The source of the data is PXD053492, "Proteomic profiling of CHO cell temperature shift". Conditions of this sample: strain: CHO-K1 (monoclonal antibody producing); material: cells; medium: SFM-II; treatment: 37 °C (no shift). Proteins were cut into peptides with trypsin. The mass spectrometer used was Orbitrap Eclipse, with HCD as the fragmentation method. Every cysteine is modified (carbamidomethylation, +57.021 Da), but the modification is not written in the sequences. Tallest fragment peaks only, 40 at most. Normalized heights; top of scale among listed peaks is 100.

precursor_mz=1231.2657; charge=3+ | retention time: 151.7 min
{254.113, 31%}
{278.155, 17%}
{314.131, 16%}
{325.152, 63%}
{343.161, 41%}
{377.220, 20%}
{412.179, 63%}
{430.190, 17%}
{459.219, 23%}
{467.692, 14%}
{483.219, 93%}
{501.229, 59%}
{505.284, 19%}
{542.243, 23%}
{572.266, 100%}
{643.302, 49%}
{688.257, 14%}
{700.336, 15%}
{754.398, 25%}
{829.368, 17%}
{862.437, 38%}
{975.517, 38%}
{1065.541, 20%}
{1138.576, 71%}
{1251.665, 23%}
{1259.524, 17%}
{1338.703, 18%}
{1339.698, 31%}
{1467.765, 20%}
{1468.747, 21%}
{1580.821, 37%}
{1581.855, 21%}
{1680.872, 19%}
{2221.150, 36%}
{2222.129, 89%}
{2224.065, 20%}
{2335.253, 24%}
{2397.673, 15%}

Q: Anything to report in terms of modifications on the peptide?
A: The answer is yes: acetylation on the N-terminus.

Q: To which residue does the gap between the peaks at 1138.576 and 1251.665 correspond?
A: They sit 113.089 apart, and that matches leucine or isoleucine (L/I) (residue mass 113.084).

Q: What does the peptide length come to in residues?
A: The peptide has 34 residues.

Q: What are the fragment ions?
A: y2 +MK at 278.155, y3 +V at 377.220, y4 +Q at 505.284, y7 +DEL at 862.437, y8 +L at 975.517, y9 +Y at 1138.576, y10 +I at 1251.665, y11 +S at 1338.703, y12 +E at 1467.765, y13 +L at 1580.821, y19 at 2221.150, b4 at 343.161, b5 +S at 430.190, b6 +A at 501.229, b7 +A at 572.266, b8 +A at 643.302, b9 +G at 700.336, b10 +E at 829.368, b13 +EDW at 1259.524, b3-H2O at 254.113, b4-H2O at 325.152, b5-H2O at 412.179, b6-H2O at 483.219, int(PSEVE) at 542.243

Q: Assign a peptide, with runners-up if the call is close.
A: [Acetyl]-AASASAAAGEEDWVLPSEVEVLESIYLDELQVMK [99%]

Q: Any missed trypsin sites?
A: None.